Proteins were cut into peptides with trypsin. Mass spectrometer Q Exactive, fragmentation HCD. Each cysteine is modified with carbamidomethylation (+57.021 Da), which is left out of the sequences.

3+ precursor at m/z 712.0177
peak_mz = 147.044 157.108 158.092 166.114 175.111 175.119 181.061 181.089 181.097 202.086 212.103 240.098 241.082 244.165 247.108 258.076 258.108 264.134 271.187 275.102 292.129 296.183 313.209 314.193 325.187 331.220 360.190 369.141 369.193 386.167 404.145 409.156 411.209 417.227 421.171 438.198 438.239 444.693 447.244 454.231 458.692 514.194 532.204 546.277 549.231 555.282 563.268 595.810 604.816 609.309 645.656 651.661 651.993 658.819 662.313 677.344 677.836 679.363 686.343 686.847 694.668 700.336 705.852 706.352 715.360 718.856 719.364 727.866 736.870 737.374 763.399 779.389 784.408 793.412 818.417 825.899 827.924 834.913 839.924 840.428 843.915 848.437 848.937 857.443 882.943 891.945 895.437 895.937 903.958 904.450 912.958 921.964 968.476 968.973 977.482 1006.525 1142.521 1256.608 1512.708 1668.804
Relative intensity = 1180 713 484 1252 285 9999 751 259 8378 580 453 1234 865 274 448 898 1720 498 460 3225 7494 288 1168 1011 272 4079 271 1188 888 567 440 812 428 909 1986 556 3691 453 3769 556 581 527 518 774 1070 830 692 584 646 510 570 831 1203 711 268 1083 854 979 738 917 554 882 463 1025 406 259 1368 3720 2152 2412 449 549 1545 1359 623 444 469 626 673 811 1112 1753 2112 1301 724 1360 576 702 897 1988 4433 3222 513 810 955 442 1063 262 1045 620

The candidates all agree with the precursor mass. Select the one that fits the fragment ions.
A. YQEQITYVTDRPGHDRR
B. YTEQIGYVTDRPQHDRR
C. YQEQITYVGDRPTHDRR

Select A (YQEQITYVTDRPGHDRR).

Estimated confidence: 0.99
Labelled peaks: 175.12: y1; 331.22: y2; 166.11: y2++; 737.37: y6; 369.19: y6++; 447.24: y7++; 555.28: y9++; 604.82: y10++; 686.34: y11++; 736.87: y12++; 793.41: y13++; 857.44: y14++; 921.96: y15++; 292.13: b2; 421.17: b3; 549.23: b4; 662.31: b5; 157.11: y1-H2O; 158.09: y1-NH3; 313.21: y2-H2O; 314.19: y2-NH3; 719.36: y6-H2O; 360.19: y6-H2O++; 438.24: y7-H2O++; 546.28: y9-H2O++; 595.81: y10-H2O++; 677.34: y11-H2O++; 677.84: y11-NH3++; 727.87: y12-H2O++; 784.41: y13-H2O++; 848.44: y14-H2O++; 912.96: y15-H2O++; 977.48: y16-NH3++; 275.10: b2-NH3; 404.15: b3-NH3; 532.20: b4-NH3; 264.13: a2; 240.10: internal QE-H2O; 258.11: internal QE; 386.17: internal QEQ; 563.27: internal PGHDR; 686.85: y11++ M+1; 848.94: y14-H2O++ M+1